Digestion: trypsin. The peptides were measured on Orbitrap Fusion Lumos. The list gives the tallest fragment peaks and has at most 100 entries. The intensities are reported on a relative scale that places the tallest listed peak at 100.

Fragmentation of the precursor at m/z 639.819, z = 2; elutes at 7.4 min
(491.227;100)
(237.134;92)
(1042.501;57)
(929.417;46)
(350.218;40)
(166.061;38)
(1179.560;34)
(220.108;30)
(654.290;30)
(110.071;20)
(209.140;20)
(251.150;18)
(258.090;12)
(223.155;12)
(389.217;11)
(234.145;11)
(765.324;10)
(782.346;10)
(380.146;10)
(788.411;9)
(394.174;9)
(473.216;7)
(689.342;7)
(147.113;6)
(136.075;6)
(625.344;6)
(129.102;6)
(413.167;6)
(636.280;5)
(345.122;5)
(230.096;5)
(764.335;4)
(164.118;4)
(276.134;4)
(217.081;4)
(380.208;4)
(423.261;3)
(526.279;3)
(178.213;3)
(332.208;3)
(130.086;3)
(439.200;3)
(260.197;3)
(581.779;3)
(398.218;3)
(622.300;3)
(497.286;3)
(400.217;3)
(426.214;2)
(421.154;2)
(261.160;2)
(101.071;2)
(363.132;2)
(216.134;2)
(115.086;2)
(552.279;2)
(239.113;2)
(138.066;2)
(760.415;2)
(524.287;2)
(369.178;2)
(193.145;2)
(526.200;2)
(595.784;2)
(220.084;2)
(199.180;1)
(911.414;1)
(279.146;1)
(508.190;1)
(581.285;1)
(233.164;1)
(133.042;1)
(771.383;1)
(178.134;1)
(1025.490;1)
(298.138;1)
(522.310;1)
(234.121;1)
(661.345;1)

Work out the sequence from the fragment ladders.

Taking the precursor at m/z 639.819 with its charge of 2+, we get a neutral mass of 1277.623 Da.

y series, read from the C-terminus, starting from water plus a proton (19.018):
y1 147.113: +128.095 = K
y2 234.145: +87.032 = S
y3 394.174: +160.029 = C(+57.02)
y4 491.227: +97.053 = P
y5 654.290: +163.063 = Y
y6 782.346: +128.056 = Q
y7 929.417: +147.071 = F
y8 1042.501: +113.084 = L/I
y9 1179.560: +137.059 = H
What remains between the final y ion and the whole peptide (MH+)? 99.07 = V

b ions in order from the N-terminus, measured from a proton (1.007):
b2 237.134: +236.127 = a gap that may be H + V (this step gives no order)
b3 350.218: +113.084 = L/I
b4 497.286: +147.068 = F
b5 625.344: +128.058 = Q
b6 788.411: +163.067 = Y

So the match is VHLFQYPC(+57.02)SK, and its mass works out to 1277.623 Da. Telling L from I takes more than these masses.

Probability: 0.99
Fragment ions:
y1: 147.113
y2: 234.145
y3: 394.174
y4: 491.227
y5: 654.290
y6: 782.346
y7: 929.417
y8: 1042.501
y9: 1179.560
b2: 237.134
b3: 350.218
b4: 497.286
b5: 625.344
b6: 788.411
y1-H2O: 129.102
y1-NH3: 130.086
y2-H2O: 216.134
y4-H2O: 473.216
y5-H2O: 636.280
y6-H2O: 764.335
y6-NH3: 765.324
y7-H2O: 911.414
b3-H2O: 332.208
b6-NH3: 771.383
a2: 209.140
a6: 760.415
int HL-CO: 223.155
int PC(+57.02)-CO: 230.096
int LF-CO: 233.164
int HL: 251.150
int PC(+57.02): 258.090
int LF: 261.160
int FQ: 276.134
int PC(+57.02)S: 345.122
int LFQ: 389.217
int HLF: 398.218
int YPC(+57.02): 421.154
int FQY: 439.200
int HLFQ: 526.279
int LFQY: 552.279
imm(Q): 101.071
imm(H): 110.071
imm(C(cam)): 133.042
imm(Y): 136.075